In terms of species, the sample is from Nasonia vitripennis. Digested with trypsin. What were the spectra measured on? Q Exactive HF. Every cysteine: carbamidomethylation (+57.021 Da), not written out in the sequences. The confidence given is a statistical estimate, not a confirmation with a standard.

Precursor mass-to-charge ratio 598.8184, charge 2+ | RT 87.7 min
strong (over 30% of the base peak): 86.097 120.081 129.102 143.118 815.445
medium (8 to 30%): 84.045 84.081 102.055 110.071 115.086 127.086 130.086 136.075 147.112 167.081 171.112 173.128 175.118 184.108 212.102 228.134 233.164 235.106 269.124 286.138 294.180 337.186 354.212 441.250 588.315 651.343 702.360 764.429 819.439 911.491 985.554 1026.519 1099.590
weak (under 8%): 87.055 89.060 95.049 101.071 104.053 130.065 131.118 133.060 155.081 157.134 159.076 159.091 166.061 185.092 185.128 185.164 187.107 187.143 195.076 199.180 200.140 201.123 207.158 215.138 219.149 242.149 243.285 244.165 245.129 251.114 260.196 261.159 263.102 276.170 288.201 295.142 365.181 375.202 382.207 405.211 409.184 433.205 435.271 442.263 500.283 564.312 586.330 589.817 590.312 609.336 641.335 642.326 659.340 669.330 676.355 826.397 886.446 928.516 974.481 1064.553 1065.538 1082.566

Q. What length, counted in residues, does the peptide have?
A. Peptide length = 10 residues.

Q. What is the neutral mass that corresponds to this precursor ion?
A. Subtract 1.00728 from the m/z and multiply the result by 2: 1195.622 Da.

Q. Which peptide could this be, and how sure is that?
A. GLDFISEFLR 0.99

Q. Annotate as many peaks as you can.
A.
immonium L/I 86.097
immonium F 120.081
a2+ 143.118
y5+ 651.343
y6+ 764.429
b2+ 171.112
b3+ 286.138
y8+ 1026.519
y1+ 175.118
y7+ 911.491
immonium E 102.055
immonium E-H2O 84.045
a4+ 405.211
y4+ 564.312
b4+ 433.205
p-NH3++ 590.312
p-H2O++ 589.817
y2+ 288.201
y3+ 435.271